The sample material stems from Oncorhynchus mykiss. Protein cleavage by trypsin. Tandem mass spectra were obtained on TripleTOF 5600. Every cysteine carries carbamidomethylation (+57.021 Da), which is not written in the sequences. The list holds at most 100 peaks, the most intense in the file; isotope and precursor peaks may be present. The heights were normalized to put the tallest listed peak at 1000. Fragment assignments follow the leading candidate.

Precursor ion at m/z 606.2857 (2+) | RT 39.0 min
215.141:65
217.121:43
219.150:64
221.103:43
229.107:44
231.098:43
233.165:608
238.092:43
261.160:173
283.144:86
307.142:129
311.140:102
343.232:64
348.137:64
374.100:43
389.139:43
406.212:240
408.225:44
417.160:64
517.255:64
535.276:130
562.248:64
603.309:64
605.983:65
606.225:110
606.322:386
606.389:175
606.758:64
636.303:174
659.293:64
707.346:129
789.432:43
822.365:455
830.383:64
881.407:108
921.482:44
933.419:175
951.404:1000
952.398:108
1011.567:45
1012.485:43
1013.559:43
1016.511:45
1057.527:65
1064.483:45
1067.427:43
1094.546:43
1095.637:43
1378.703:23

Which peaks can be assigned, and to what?
307.142 = y2 +CK | 406.212 = y3 +V | 636.303 = y5 +TE | 707.346 = y6 +A | 822.365 = y7 +D | 951.404 = y8 +E | 1064.483 = y9 +L | 261.160 = b2 +FL | 659.293 = b6-H2O | 233.165 = a2 | 231.098 = TE internal | 417.160 = EDAT internal

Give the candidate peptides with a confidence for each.
FLEDATEVCK, probability 0.99

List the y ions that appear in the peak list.
y2, y3, y5, y6, y7, y8 and y9.

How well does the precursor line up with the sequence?
By calculation the m/z is 606.2843, which means an error of +2.4 ppm.